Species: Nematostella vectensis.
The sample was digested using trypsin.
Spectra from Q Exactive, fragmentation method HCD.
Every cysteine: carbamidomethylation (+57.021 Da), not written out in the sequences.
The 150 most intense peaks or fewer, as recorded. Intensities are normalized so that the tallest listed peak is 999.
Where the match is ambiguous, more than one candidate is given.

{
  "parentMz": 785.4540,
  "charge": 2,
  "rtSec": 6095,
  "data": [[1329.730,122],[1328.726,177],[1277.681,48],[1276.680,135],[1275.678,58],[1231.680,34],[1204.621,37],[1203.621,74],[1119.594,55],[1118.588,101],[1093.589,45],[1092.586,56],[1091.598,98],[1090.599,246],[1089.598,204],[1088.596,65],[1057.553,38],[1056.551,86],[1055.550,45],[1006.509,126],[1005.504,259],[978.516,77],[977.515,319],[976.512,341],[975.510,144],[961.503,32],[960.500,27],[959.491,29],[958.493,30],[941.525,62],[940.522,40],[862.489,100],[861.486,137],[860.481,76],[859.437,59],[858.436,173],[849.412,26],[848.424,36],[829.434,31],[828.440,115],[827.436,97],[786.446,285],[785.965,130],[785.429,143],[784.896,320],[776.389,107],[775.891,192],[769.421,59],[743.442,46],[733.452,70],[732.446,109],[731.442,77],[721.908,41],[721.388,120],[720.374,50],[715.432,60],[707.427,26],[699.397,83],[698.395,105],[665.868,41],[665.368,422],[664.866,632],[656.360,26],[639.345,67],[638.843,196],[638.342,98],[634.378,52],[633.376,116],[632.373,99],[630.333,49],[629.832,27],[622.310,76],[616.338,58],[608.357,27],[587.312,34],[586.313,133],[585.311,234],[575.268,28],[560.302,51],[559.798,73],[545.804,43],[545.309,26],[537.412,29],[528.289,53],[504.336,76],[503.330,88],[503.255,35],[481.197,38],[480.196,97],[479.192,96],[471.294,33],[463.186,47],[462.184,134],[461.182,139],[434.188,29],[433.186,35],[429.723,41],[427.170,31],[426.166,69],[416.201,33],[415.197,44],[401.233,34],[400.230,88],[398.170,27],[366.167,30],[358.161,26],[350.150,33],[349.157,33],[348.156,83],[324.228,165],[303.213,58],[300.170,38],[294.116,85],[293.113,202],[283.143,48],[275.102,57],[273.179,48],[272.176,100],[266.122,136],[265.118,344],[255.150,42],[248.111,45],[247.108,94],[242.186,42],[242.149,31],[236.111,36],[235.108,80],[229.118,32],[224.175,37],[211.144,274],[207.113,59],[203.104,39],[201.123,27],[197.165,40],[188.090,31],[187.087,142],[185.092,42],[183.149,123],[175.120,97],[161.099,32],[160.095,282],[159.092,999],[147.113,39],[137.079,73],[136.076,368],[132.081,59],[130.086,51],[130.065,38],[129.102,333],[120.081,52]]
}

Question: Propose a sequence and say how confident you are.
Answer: KLPLIFHVNWFR - confident

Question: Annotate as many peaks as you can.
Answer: imm. F 120.081 | imm. W 159.092 | imm. W isotope 160.095 | imm. W 2nd isotope 161.099 | y1 175.120 | b2-H2O 224.175 | b2 242.186 | internal LPL 324.228 | y6 2+ 429.723 | internal PLIF 471.294 | y7 2+ 503.255 | y8 2+ 559.798 | y8 2+ isotope 560.302 | internal PLIFH 608.357 | y9 2+ 616.338 | y4 622.310 | y10-NH3 2+ 656.360 | y10 2+ 664.866 | y10 2+ isotope 665.368 | y10 2+ 2nd isotope 665.868 | b11 2+ 698.395 | internal PLIFHV 707.427 | y6 858.436 | y6 isotope 859.437 | y7 1005.504 | y7 isotope 1006.509 | y8 1118.588 | y8 isotope 1119.594 | y9 1231.680 | y10 1328.726 | y10 isotope 1329.730
Looks chimeric with: EYWLDEVESLRK [z=2] - y1 147.113 | b2 293.113 | y2 303.213 | b3 479.192 | y4 503.330 | y5 632.373 | y6 731.442 | y7 860.481 | y8 975.510 | y9 1088.596